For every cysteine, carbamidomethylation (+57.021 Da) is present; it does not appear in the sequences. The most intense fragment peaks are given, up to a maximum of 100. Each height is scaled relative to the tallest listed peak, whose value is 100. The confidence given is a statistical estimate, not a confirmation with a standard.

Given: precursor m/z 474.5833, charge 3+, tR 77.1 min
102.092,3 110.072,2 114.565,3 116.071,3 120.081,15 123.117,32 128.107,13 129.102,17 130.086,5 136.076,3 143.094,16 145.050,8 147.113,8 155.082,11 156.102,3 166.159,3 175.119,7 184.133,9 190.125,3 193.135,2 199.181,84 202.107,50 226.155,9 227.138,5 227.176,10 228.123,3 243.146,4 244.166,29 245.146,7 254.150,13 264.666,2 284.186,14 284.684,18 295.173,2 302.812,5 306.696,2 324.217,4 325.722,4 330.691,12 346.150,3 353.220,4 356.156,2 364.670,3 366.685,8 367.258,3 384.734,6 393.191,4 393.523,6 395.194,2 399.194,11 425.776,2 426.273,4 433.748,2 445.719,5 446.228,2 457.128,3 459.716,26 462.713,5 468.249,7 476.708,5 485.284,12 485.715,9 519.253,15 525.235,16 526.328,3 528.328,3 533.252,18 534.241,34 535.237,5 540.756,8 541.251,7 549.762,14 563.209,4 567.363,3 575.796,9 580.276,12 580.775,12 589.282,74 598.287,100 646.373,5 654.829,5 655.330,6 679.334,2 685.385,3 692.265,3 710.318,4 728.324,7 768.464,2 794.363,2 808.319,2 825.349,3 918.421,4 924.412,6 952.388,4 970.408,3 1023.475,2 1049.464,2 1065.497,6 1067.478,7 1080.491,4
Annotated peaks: no ion series assigned
Peptide candidates: unidentified

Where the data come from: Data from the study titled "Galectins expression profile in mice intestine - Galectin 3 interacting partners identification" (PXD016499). Species of origin: Mus musculus. Recorded for this sample: strain: C57BL/6; material: jejunum enterocytes. The sample was digested using trypsin. For these spectra the fragmentation method was HCD.